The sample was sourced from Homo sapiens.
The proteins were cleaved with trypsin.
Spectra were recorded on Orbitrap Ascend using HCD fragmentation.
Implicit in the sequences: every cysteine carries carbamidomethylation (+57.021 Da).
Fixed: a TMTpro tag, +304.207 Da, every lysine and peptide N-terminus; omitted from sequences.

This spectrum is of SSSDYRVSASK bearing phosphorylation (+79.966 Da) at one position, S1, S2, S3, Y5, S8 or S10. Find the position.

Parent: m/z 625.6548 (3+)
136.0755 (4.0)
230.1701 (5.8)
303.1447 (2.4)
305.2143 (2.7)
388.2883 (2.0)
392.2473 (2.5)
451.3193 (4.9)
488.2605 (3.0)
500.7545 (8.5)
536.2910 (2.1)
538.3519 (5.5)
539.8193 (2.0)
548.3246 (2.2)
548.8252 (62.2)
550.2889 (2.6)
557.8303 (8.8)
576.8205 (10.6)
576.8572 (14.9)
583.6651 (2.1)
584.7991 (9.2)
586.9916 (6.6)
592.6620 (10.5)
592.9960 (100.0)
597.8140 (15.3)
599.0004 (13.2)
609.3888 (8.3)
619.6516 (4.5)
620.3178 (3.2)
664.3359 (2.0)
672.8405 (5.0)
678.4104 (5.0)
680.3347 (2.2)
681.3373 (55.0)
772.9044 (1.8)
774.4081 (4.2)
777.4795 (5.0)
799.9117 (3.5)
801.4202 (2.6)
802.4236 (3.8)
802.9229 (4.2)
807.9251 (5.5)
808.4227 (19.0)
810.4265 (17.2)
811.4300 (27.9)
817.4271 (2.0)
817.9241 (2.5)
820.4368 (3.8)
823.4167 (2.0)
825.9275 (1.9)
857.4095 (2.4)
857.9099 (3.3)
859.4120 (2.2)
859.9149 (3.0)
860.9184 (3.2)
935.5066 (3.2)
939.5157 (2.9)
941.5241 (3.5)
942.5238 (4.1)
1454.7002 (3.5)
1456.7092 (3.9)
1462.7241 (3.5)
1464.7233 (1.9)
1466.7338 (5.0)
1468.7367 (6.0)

A modification at S8 accounts for y2 at 538.3519 and y3 at 609.3888, whereas one at S10 does not. Placement on S8 fits b6++ at 500.7545 and b7++ at 550.2889; placement on Y5 does not. A fit to b6++ at 500.7545, y7++ at 597.8140 and b4 at 681.3373 is obtained with S8 and not with S3. The site is S8, that is, SSSDYRVS(+79.97)ASK.

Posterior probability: 0.99
What each peak is:
- 451.32: y1 +K
- 538.35: y2 +S
- 609.39: y3 +A
- 597.81: y7++
- 392.25: b1 +S
- 681.34: b4 +SSD
- 500.75: b6++ +YR
- 550.29: b7++ +V
- 678.41: y4-H3PO4
- 777.48: y5-H3PO4
- 548.83: y7-H3PO4++
- 584.80: b8-H3PO4++
- 620.32: b9-H3PO4++
- 593.00: precursor-H3PO4+++
- 619.65: precursor-H2O+++
- 136.08: immonium Y
- 305.21: tag ion